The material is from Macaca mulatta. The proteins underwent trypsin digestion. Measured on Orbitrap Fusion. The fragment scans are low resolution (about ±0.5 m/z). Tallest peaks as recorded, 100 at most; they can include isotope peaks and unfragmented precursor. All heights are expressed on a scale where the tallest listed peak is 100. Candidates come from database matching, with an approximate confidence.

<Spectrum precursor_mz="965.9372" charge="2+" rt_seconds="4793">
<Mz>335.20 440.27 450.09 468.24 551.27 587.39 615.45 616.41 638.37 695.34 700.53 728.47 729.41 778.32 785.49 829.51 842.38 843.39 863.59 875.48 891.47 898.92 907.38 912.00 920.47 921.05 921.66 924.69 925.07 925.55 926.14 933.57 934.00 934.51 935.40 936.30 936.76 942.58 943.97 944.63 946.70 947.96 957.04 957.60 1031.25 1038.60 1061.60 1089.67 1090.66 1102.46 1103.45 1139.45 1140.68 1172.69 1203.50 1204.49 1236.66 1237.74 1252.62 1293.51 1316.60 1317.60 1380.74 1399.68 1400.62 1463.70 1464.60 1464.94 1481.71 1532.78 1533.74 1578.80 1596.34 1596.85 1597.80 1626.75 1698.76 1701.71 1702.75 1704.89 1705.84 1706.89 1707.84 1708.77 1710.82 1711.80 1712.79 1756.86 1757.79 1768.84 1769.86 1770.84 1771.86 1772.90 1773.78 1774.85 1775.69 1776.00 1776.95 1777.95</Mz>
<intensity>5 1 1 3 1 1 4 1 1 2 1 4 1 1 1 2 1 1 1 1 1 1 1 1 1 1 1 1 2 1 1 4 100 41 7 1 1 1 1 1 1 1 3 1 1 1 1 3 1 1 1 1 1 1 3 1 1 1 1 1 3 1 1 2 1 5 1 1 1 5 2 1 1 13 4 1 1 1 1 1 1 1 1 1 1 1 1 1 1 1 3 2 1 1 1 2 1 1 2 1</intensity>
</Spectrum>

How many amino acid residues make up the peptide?
13 residues.

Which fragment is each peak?
y2	335.20
y10	1203.50
y11	1316.60
b1	468.24
b2	615.45
b3	728.47
b4	829.51
b6	1089.67
b11	1596.85
precursor-H2O++	957.04
b2 M+1	616.41
b3 M+1	729.41
b6 M+1	1090.66
y10 M+1	1204.49
y11 M+1	1317.60
b11 M+1	1597.80

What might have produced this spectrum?
[TMTpro]-YFLTMEM[Oxidation]GSTDC[Carbamidomethyl]R (0.99)

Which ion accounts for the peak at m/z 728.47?
m/z 728.47 corresponds to b3, i.e. the first 3 residues (YFL), charge 1+.

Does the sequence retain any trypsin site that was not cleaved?
Missed sites: 0.